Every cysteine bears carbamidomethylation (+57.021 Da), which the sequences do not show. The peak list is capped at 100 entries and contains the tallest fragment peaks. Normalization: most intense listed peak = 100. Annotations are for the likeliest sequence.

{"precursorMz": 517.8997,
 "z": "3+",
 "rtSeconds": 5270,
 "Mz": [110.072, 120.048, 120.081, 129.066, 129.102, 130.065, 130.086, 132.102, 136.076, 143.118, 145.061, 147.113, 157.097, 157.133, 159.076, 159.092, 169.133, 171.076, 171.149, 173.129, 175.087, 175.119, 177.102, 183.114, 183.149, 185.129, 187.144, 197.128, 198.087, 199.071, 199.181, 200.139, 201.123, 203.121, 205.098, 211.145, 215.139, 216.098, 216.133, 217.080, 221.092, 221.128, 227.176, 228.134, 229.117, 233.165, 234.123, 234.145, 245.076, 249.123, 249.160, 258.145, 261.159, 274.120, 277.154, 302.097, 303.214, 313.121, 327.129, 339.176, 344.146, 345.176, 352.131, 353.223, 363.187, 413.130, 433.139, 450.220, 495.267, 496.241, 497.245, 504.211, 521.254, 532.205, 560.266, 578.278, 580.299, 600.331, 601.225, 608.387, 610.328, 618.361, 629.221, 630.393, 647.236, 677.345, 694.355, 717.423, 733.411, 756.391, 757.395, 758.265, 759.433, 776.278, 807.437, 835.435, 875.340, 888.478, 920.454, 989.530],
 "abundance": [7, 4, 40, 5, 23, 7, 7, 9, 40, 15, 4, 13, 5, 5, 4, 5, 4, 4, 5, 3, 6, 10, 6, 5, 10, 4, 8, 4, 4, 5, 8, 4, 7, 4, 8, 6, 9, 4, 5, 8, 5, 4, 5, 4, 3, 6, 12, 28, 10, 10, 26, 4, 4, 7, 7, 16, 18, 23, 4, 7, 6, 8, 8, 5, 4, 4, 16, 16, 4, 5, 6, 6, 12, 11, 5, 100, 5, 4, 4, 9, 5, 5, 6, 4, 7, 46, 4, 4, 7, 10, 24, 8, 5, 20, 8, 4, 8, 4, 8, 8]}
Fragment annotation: [(147.113, "y1+ +K"), (234.145, "y2+ +S"), (363.187, "y3+ +E"), (450.220, "y4+ +S"), (521.254, "y5+ +A"), (578.278, "y6+ +G"), (677.345, "y7+ +V"), (339.176, "y7++"), (302.097, "b3+ +N(deam)GE"), (433.139, "b4+ +M"), (532.205, "b5+ +V"), (647.236, "b6+ +D"), (776.278, "b7+ +E"), (875.340, "b8+ +V"), (129.102, "y1-H2O+"), (130.086, "y1-NH3+"), (216.133, "y2-H2O+"), (345.176, "y3-H2O+"), (560.266, "y6-H2O+"), (629.221, "b6-H2O+"), (758.265, "b7-H2O+"), (145.061, "a2+"), (504.211, "a5+"), (198.087, "int GAS-H2O"), (216.098, "int GAS"), (228.134, "int VGA"), (344.146, "int VDE")]
Peptide call: N(deam)GEMVDEVVGASESK (prob. 98%)
Formula: C62H102N16O28S
Backbone bonds with an ion: 12 of 14
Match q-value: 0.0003
Taxon: Nematostella vectensis
Measured neutral mass: 1550.677 Da
Stretches of unproven order: N1-E3

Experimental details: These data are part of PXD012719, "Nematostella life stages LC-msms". Organism: Nematostella vectensis. The proteins underwent trypsin digestion. Data were collected with HCD fragmentation on Q Exactive.